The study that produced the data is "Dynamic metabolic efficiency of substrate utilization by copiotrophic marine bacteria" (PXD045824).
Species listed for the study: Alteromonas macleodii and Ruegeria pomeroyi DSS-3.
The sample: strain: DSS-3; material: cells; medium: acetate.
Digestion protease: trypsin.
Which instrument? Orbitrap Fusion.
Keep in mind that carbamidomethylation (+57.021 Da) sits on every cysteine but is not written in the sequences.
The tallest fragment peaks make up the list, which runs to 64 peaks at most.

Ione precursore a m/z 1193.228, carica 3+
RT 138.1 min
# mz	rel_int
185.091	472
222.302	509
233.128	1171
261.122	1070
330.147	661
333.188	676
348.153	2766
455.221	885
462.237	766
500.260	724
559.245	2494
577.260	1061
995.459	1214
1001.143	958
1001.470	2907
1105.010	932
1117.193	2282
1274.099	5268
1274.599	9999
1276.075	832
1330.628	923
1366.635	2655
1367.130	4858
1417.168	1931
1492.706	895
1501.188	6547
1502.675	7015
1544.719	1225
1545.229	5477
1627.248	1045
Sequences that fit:
1. AGTPYSPATGQPIEAQQVQDMVDRIMAMEEGTR (60%)
Measured neutral mass: 3576.662 Da
Fragment matches: 333.19: y3, 348.15: internal PYS, 455.22: internal PATGQ, 462.24: y4, 559.25: b6-H2O, 577.26: b6, 1274.10: y22 2+, 1274.60: y22 2+ 13C, 1366.64: y24 2+, 1367.13: y24 2+ 13C, 1417.17: y25 2+, 1492.71: y27-NH3 2+, 1501.19: y27 2+, 1544.72: y28 2+